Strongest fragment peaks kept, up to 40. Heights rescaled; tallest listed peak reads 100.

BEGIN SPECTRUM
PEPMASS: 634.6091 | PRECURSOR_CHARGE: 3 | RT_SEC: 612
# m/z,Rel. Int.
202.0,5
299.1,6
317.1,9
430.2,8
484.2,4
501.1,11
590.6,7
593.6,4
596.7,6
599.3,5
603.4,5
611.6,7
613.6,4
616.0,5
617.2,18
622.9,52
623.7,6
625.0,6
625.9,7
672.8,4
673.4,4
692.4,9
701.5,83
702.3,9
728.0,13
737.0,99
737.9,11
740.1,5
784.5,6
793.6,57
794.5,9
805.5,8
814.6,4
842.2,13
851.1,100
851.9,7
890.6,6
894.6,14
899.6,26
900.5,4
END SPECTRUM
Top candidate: NSDLAGTQNEDDHDDKK
How sure: 90%
Other contenders: none close
PTMs: none
Molecular formula: C74H116N24O35
Precursor mass error: +1.0 ppm
Bonds covered: 7 of 16
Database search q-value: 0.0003
From protein: Polyketide synthase PksN (pksN, O31782)
Location: 1059-1075
Neutral mass: 1900.805 Da
Stretches of unproven order: T7-D15
Assignments: 851.1 y15^2+ | 737.0 y13^2+ | 701.5 y12^2+ | 793.6 y14^2+ | 894.6 y16^2+ | 842.2 y15-18^2+ or y15-17^2+ | 728.0 y13-18^2+ | 501.1 b5 or y8^2+ | 692.4 y12-18^2+ | 317.1 b3 | 430.2 b4 | 299.1 b3-18 | 202.0 b2 | 814.6 b15^2+ | 672.8 y11^2+ | 484.2 b5-17

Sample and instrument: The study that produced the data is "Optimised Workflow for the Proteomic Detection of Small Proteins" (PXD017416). Sample: Bacillus subtilis subsp. subtilis str. 168. Sample details: strain: 168 trp+; material: cells (intracellular proteins); extract: Lys-C digest; method: LTQ Orbitrap Elite, CID. Fragmentation type: CID. Fragments were measured at unit resolution, so match them within 0.5 m/z.